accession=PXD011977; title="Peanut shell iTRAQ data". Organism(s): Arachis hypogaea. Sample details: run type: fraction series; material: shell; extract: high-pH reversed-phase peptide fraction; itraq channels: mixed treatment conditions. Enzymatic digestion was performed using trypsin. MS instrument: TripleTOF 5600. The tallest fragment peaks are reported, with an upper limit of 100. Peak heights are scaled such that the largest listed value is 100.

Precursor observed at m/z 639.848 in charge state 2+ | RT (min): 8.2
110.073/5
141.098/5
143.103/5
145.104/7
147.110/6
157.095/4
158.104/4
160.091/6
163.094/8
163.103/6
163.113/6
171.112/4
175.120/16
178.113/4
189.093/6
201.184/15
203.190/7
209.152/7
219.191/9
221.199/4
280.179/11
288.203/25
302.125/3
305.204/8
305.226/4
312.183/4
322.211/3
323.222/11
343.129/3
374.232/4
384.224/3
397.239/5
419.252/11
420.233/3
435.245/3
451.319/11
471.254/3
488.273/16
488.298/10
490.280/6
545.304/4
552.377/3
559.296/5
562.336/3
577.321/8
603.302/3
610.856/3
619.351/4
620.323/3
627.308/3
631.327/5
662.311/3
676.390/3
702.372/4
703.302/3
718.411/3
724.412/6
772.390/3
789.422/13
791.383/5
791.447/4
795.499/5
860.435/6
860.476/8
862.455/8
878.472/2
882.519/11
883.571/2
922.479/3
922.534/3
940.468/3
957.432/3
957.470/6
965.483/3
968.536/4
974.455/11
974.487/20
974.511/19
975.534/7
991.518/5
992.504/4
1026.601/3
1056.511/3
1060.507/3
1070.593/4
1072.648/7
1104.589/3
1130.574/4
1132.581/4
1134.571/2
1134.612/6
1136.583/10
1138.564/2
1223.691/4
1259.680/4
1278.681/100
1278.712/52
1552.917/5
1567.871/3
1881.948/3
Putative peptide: (+304.21)-NASVDAELR (almost certain)
Formula: C46[13C]7H91N16[15N]O19 | Matched intensity: 35% | Bonds covered: 8 of 8 | Protein: TFIIS central domain-containing protein (Ahy_A08g040795, A0A445C0M1) | Residues: 694-702 | Neutral mass: 1277.681 Da
Peak assignments: y1 175.120, y2 288.203, b1 419.252, y4-NH3 471.254, y4 488.273, b3 577.321, y5 603.302, prec-NH3++ 631.327, b4 676.390, y6 702.372, y7-NH3 772.390, y7 789.422, y8 860.435, b6 862.455, b7-NH3 974.487, b7 991.518, b8 1104.589, prec 1278.681